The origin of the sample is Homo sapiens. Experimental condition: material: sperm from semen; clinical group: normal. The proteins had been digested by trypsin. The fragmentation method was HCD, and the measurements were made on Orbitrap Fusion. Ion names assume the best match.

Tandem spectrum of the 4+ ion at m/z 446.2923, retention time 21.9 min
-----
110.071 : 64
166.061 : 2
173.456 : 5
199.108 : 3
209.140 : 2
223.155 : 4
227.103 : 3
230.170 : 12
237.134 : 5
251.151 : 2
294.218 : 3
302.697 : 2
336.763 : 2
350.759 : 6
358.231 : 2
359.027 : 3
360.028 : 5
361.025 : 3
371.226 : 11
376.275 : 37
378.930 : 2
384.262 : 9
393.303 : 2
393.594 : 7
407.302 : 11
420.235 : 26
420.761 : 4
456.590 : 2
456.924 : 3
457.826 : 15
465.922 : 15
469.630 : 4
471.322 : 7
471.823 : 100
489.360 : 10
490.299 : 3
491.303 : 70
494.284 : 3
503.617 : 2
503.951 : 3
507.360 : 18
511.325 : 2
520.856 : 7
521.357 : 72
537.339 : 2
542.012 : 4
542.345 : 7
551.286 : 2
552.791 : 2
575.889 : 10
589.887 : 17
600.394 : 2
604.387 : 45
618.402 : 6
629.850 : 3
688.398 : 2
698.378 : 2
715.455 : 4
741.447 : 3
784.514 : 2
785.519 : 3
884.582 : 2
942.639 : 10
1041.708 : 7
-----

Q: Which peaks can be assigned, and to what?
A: 110.07 is imm. H | 209.14 is internal VH-CO | 223.16 is internal HI-CO | 230.17 is whole tag | 237.13 is internal VH | 251.15 is internal HI | 294.22 is b1++ | 302.70 is y3++ | 350.76 is b2++ | 371.23 is y4++ | 376.28 is y1+ | 393.59 is b6+++ | 407.30 is b3++ | 420.76 is y5++ | 469.63 is b8+++ | 471.82 is b4++ | 491.30 is y2+ | 521.36 is b5++ | 589.89 is b6++ | 604.39 is y3+ | 741.45 is y4+ | 942.64 is b4+ | 1041.71 is b5+

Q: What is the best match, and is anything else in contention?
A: (+229.16)-K(+229.16)ILEVHIDK(+229.16) [secure, 99%]

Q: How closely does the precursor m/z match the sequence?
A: From the calculated m/z, 446.2919, an error of +1.0 ppm follows.

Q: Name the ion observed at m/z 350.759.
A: The ion b2++ accounts for m/z 350.759: the first 2 residues (KI), charge 2+.